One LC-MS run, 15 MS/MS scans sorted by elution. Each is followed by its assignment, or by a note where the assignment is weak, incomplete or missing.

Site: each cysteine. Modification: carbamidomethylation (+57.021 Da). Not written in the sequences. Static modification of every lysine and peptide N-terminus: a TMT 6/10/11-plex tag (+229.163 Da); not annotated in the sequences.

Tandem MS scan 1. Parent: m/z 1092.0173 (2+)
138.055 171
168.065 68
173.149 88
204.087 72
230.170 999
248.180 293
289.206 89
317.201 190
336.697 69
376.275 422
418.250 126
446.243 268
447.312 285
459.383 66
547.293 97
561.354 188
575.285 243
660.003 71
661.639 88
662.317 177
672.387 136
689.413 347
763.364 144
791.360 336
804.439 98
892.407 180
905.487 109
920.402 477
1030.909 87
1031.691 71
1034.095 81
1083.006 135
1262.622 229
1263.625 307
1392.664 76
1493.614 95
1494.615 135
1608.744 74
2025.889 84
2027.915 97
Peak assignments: {"230.170": "whole tag", "289.206": "a1", "317.201": "b1", "376.275": "y1", "418.250": "a2", "446.243": "b2", "447.312": "y2", "547.293": "a3", "561.354": "y3", "575.285": "b3", "662.317": "b4", "672.387": "y4-NH3", "689.413": "y4", "763.364": "a5", "791.360": "b5", "804.439": "y5", "892.407": "a6", "905.487": "y6", "920.402": "b6", "1083.006": "precursor-NH3²⁺", "1262.622": "y9", "1263.625": "y9+i", "1493.614": "b11", "1494.615": "b11+i"}
Hits: {"SEESEEPMETDQNAK at M+1": "firm, 99%"}
PTMs: only the fixed ones

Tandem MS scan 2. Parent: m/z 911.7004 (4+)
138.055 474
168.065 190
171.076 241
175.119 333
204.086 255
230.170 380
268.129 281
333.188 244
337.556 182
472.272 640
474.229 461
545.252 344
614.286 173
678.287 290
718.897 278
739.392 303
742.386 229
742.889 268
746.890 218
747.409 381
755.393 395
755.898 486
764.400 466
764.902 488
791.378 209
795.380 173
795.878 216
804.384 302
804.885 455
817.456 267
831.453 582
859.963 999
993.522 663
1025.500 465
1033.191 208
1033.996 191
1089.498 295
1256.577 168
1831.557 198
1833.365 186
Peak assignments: {"171.076": "internal-P(+15.99)G", "175.119": "y1", "230.170": "whole tag", "268.129": "internal-GPP(+15.99)", "472.272": "b4", "474.229": "y4", "545.252": "y10²⁺", "614.286": "y6-CH4SO", "678.287": "y6", "718.897": "b12²⁺", "739.392": "b7", "747.409": "b13²⁺", "831.453": "b15²⁺", "859.963": "b16²⁺", "993.522": "b19²⁺", "1025.500": "y10-CH4SO", "1089.498": "y10", "1256.577": "y13-CH4SO"}
Hits: {"GGAGPP(+15.99)GPEGGKGPAGPP(+15.99)GPP(+15.99)GASGSP(+15.99)GLQGM(+15.99)P(+15.99)GER": "speculative, 35%"}

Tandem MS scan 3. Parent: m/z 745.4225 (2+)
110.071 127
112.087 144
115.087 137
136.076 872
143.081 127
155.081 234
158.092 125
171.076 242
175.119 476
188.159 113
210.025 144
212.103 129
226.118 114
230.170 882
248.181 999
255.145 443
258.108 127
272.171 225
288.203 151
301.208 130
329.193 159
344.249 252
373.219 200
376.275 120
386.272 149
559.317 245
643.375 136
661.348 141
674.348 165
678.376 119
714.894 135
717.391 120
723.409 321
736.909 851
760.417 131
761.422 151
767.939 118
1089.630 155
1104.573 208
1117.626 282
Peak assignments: {"112.087": "imm(R-NH3)", "136.076": "imm(Y)", "158.092": "y1-NH3", "175.119": "y1", "230.170": "whole tag", "255.145": "y2-NH3", "272.171": "y2", "373.219": "y3", "386.272": "b1", "661.348": "b3-NH3", "678.376": "b3", "760.417": "b4-NH3", "761.422": "b4-NH3+i"}
Hits: {"RYEVPLETPR at M+1": "firm, 99%"}
PTMs: only the fixed ones

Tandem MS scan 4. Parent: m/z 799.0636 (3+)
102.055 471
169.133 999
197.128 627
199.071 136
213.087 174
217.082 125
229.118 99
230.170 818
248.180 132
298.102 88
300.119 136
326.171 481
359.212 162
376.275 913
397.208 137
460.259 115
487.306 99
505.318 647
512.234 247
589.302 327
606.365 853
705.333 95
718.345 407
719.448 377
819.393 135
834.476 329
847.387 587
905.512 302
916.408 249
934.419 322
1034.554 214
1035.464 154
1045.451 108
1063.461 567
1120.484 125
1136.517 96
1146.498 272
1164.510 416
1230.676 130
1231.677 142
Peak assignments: {"102.055": "imm(E)", "169.133": "internal-PV-CO", "197.128": "internal-PV", "199.071": "internal-ES-H2O", "217.082": "internal-ES", "229.118": "internal-VE", "230.170": "whole tag", "326.171": "internal-PVE", "359.212": "b1", "376.275": "y1", "397.208": "internal-PVEA", "460.259": "b2", "487.306": "y2-H2O", "505.318": "y2", "512.234": "internal-PVEAD", "589.302": "b3", "606.365": "y3", "718.345": "b4", "719.448": "y4", "819.393": "a5", "834.476": "y5", "847.387": "b5", "905.512": "y6", "916.408": "b6-H2O", "934.419": "b6", "1034.554": "y7", "1035.464": "a7", "1045.451": "b7-H2O", "1063.461": "b7", "1136.517": "a8", "1146.498": "b8-H2O", "1164.510": "b8", "1230.676": "y9", "1231.677": "y9+i"}
Hits: {"ETEEESETPVEADLTEK at M+1": "firm, 99%"}
PTMs: only the fixed ones

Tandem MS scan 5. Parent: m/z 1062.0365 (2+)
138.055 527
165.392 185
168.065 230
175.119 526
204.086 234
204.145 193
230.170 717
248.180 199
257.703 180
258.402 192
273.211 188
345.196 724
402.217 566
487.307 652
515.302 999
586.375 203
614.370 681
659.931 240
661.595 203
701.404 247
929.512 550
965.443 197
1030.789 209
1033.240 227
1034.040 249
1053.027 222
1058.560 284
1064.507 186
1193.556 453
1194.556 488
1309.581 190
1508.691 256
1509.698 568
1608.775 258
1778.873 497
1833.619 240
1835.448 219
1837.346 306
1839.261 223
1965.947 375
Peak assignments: {"175.119": "y1", "230.170": "whole tag", "345.196": "b1", "402.217": "b2", "487.307": "a3", "515.302": "b3", "586.375": "a4", "614.370": "b4", "701.404": "b5", "929.512": "b7", "965.443": "y9", "1053.027": "precursor-NH3²⁺", "1058.560": "b8", "1064.507": "y10", "1193.556": "y11", "1194.556": "y11+i", "1508.691": "y14", "1509.698": "y14+i"}
Hits: {"DGLVSLDEVSGCGTLQSR at M+1": "firm, 99%"}
PTMs: only the fixed ones

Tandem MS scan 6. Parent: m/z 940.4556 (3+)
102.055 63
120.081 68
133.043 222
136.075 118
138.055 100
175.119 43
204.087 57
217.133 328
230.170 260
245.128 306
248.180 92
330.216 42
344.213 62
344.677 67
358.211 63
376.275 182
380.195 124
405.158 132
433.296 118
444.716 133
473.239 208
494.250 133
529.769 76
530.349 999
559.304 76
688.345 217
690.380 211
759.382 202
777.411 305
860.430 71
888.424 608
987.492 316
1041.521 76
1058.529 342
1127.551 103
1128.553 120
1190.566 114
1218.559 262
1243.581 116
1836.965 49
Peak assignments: {"102.055": "imm(E)", "120.081": "imm(F)", "133.043": "imm(C(cam))", "136.075": "imm(Y)", "217.133": "internal-PF-CO", "230.170": "whole tag", "245.128": "internal-PF", "344.213": "b1", "358.211": "internal-PFI", "376.275": "y1", "405.158": "internal-CPF", "433.296": "y2", "473.239": "internal-PFID", "530.349": "y3", "559.304": "b3", "688.345": "b4", "690.380": "y4", "759.382": "b5", "777.411": "y5", "860.430": "a6", "888.424": "b6", "987.492": "b7", "1041.521": "y7", "1058.529": "b8", "1128.553": "y8", "1190.566": "a9", "1218.559": "b9", "1243.581": "y9"}
Hits: {"NSQEAEVACPFIDSTYSCPGK at M+1": "firm, 99%"}
PTMs: only the fixed ones

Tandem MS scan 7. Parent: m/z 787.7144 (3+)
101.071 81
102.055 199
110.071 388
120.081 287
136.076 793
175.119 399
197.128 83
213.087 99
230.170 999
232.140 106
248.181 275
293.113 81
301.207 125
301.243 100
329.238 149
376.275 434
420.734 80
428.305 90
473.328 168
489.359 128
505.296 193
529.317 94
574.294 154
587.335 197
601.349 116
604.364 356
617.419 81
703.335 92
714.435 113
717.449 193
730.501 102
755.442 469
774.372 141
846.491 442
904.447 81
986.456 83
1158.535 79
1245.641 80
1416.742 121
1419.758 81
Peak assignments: {"101.071": "imm(Q)", "102.055": "imm(E)", "120.081": "imm(F)", "136.076": "imm(Y)", "175.119": "y1", "230.170": "whole tag", "505.296": "b3", "574.294": "y5", "604.364": "b4", "703.335": "y6", "717.449": "b5", "774.372": "y7", "846.491": "b6", "986.456": "y9-CH4SO", "1158.535": "y11-CH4SO"}
Hits: {"GFAVLEYETAEM(+15.99)AEAAQER at M+1": "good, 90%"}
PTMs: oxidation on M12

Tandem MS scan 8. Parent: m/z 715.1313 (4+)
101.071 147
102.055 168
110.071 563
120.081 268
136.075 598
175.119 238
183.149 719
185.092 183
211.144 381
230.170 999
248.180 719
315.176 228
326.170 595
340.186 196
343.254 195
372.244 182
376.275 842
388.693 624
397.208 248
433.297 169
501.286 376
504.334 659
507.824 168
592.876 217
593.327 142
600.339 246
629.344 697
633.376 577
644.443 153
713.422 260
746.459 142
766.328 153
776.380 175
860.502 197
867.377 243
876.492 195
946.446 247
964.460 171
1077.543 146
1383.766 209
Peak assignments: {"101.071": "imm(Q)", "102.055": "imm(E)", "230.170": "whole tag", "326.170": "internal-PID", "340.186": "internal-PLE", "372.244": "b2", "376.275": "y1", "397.208": "internal-PIDA", "501.286": "b3", "504.334": "y2", "600.339": "y8²⁺", "629.344": "b4", "633.376": "y3", "746.459": "y4", "776.380": "b5", "860.502": "y5", "946.446": "b7-H2O", "964.460": "b7", "1077.543": "b8", "1383.766": "y10"}
Hits: {"AAEQM(+15.99)STLPIDAPSPLENLEQK at M+1": "firm, 99%"}
PTMs: oxidation on M5

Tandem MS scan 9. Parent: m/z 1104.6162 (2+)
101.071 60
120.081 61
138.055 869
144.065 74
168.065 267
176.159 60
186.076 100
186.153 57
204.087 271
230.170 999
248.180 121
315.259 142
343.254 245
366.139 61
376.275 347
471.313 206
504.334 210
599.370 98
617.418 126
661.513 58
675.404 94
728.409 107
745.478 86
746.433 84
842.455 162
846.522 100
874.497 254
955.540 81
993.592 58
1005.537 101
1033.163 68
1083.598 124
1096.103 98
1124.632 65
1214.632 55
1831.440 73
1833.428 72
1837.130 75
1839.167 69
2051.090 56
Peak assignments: {"101.071": "imm(Q)", "120.081": "imm(F)", "230.170": "whole tag", "315.259": "a1", "343.254": "b1", "376.275": "y1", "471.313": "b2", "504.334": "y2", "599.370": "b3", "617.418": "y3", "728.409": "b4", "745.478": "y4", "842.455": "b5", "846.522": "y5", "955.540": "b6", "993.592": "y6", "1083.598": "b7", "1124.632": "y7", "1214.632": "b8"}
Hits: {"LQQENLQMFTQLQK at M+1": "firm, 99%"}
PTMs: only the fixed ones

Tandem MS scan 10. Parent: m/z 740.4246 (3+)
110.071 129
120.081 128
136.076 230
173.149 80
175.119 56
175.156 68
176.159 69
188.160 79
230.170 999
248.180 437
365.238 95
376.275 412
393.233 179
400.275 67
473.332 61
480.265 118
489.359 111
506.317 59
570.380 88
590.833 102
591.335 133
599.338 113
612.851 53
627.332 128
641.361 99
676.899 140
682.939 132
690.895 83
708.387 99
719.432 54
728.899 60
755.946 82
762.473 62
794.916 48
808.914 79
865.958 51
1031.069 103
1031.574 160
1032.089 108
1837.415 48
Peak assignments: {"120.081": "imm(F)", "136.076": "imm(Y)", "230.170": "whole tag", "365.238": "a1", "376.275": "y1", "393.233": "b1", "489.359": "y2", "506.317": "b2", "590.833": "b6²⁺", "591.335": "b6²⁺+i", "762.473": "y4"}
Hits: {"YLSDKDFQCLIK at M+2": "good, 95%"}
PTMs: only the fixed ones

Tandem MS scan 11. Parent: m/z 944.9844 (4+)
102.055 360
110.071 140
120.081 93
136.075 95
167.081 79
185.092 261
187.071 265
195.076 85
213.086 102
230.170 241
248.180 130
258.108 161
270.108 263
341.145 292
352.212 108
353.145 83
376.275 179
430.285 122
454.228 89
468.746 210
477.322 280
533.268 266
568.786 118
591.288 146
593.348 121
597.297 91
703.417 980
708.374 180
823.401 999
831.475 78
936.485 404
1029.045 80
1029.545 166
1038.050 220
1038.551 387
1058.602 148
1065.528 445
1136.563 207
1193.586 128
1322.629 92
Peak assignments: {"102.055": "imm(E)", "110.071": "imm(H)", "136.075": "imm(Y)", "187.071": "internal-GE", "230.170": "whole tag", "258.108": "internal-EAG", "352.212": "y4²⁺", "376.275": "y1", "430.285": "b2", "477.322": "y2", "593.348": "b3", "703.417": "y4", "708.374": "b4", "823.401": "b5", "831.475": "y5", "936.485": "b6", "1058.602": "y7", "1065.528": "b7", "1136.563": "b8", "1193.586": "b9", "1322.629": "b10"}
Hits: {"SLYDDIEAGETTLP(+15.99)GDAIHTMIENLQPETK at M+1": "fair, 70%", "SLYDDIEAGETTLPGDAIHTM(+15.99)IENLQPETK at M+1": "speculative, 20%"}

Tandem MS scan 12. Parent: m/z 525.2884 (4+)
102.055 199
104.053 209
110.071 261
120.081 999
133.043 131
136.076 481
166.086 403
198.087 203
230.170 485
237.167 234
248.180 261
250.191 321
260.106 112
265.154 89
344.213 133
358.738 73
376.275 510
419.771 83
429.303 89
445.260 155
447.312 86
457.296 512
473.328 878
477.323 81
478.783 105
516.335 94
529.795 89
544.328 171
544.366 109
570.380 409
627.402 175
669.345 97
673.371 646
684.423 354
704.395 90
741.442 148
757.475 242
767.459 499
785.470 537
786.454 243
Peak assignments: {"102.055": "imm(E)", "104.053": "imm(M)", "133.043": "imm(C(cam))", "136.076": "imm(Y)", "230.170": "whole tag", "237.167": "y2²⁺", "260.106": "internal-GAM", "376.275": "y1", "445.260": "b3", "473.328": "y2", "516.335": "a4", "544.328": "b4", "544.366": "y3", "673.371": "b5", "704.395": "y4", "786.454": "b6"}
Hits: {"AGSVELLGAMAYCAPK at M+2": "firm, 99%"}
PTMs: only the fixed ones

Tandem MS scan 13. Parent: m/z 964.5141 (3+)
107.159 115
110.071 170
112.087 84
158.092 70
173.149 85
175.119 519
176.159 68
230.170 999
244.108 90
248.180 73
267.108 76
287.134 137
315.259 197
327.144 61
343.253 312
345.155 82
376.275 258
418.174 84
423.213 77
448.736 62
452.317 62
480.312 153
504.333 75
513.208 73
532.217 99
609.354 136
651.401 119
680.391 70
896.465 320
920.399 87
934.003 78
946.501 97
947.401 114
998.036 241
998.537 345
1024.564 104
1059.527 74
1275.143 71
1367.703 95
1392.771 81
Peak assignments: {"110.071": "imm(H)", "112.087": "imm(R-NH3)", "230.170": "whole tag", "267.108": "internal-HE", "315.259": "a1", "343.253": "b1", "376.275": "y1", "448.736": "b6²⁺", "452.317": "a2", "480.312": "b2", "504.333": "y2", "609.354": "b3", "651.401": "y3", "680.391": "b4", "896.465": "b6", "998.036": "y14²⁺", "998.537": "y14²⁺+i", "1024.564": "y6", "1059.527": "b7", "1392.771": "y10"}
Hits: {"LHEATDYPWRPALSPFEFQK at M+1": "firm, 99%"}
PTMs: only the fixed ones

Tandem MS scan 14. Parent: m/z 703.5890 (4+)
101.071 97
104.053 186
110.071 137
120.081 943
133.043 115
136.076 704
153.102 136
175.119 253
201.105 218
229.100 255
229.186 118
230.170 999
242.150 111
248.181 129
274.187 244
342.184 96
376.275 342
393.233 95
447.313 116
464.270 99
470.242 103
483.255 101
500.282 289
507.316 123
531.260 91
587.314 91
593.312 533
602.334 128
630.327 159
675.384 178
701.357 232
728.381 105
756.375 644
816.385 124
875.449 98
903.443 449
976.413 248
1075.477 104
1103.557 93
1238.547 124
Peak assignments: {"101.071": "imm(Q)", "104.053": "imm(M)", "120.081": "imm(F)", "133.043": "imm(C(cam))", "136.076": "imm(Y)", "175.119": "y1", "201.105": "internal-PM-CO", "229.100": "internal-PM", "230.170": "whole tag", "242.150": "internal-LQ", "274.187": "y2", "342.184": "internal-PML", "393.233": "b1", "464.270": "b2", "470.242": "internal-PMLQ", "483.255": "y4-NH3", "500.282": "y4", "587.314": "y5", "593.312": "b3", "701.357": "y6", "728.381": "a4", "756.375": "b4", "816.385": "y7", "875.449": "a5", "903.443": "b5", "976.413": "y8", "1075.477": "y9", "1103.557": "b7", "1238.547": "y10"}
Hits: {"YAEYFISPMLQYVCDNSPEVR at M+1": "firm, 98%"}
PTMs: only the fixed ones

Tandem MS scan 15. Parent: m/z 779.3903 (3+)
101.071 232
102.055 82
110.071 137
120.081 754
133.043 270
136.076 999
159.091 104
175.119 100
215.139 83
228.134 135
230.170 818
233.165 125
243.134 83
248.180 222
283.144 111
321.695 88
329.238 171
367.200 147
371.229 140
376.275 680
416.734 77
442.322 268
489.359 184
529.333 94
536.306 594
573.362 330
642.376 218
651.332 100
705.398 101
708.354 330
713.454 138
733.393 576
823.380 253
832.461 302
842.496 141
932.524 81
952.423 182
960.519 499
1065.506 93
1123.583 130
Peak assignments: {"101.071": "imm(Q)", "102.055": "imm(E)", "120.081": "imm(F)", "133.043": "imm(C(cam))", "136.076": "imm(Y)", "215.139": "internal-LE-CO", "228.134": "internal-VQ", "230.170": "whole tag", "243.134": "internal-LE", "329.238": "b1", "376.275": "y1", "442.322": "b2", "536.306": "y2", "573.362": "b3", "651.332": "y3", "705.398": "a4", "708.354": "y4", "733.393": "b4", "823.380": "y5", "832.461": "b5", "932.524": "a6", "952.423": "y6", "960.519": "b6", "1065.506": "y7", "1123.583": "b7"}
Hits: {"VLMCVQYFLEDGDCK at M+1": "firm, 99%"}
PTMs: only the fixed ones

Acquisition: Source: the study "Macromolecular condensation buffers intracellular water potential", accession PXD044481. Species: Mus musculus. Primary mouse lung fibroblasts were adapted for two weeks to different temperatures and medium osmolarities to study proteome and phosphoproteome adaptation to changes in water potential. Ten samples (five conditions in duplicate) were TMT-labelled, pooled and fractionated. The sample: material: primary lung fibroblasts; tmt channels: control, hypoosmotic, hyperosmotic, low temperature, high temperature (duplicates) mixed in one run. Proteolytic enzyme: trypsin. Acquisition details: instrument Q Exactive, fragmentation HCD.